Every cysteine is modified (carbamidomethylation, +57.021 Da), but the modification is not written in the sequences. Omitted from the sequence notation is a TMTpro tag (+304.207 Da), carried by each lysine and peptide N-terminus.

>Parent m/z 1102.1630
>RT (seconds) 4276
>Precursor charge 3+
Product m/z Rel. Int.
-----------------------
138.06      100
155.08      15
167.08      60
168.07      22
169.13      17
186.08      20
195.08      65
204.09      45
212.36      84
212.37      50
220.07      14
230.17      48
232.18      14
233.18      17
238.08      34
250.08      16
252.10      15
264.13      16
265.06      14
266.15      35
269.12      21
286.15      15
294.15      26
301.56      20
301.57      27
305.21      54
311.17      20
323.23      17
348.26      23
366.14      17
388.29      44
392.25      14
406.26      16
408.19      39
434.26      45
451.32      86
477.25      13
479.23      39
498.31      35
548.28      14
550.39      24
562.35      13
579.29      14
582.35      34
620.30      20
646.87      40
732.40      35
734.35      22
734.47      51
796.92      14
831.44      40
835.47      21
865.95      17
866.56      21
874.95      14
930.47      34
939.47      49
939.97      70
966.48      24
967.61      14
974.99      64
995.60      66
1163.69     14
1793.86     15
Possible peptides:
1. EKEPAEGNES(ph)SEAPS(ph)PVNAM(ox)NSFV (75%)
2. EKEPAEGNES(ph)SEAPSPVNAM(ox)NS(ph)FV (10%)
3. EKEPAEGNESS(ph)EAPS(ph)PVNAM(ox)NSFV (5%)
The fragments leave the site open.
Protein: Neuronal cell adhesion molecule (Nrcam, Q810U4)
Protein's organism: Mus musculus
Explained peaks (best match): 305.21 [whole tag], 311.17 [internal PVN], 406.26 [a1], 434.26 [b1], 498.31 [b3^2], 582.35 [b5^2], 620.30 [y6-CH4SO], 646.87 [b6^2], 732.40 [b8^2], 734.35 [y7-CH4SO], 796.92 [b9^2], 831.44 [b10-H3PO4^2], 866.56 [b2], 874.95 [b11-H3PO4^2], 930.47 [y9-CH4SO], 939.47 [b12-H3PO4^2], 939.97 [b12-H3PO4^2 isotope], 967.61 [a3], 974.99 [b13-H3PO4^2], 995.60 [b3], 1163.69 [b5]

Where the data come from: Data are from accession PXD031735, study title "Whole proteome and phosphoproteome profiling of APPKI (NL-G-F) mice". Taxonomy: Mus musculus. Brain proteome and phosphoproteome of APP knock-in (NL-G-F) mice were profiled with TMT labelling and compared with wild type controls to understand molecular changes in amyloid pathology. Proteins were cut into peptides with trypsin. Tandem mass spectra were obtained on Q Exactive HF by means of HCD fragmentation.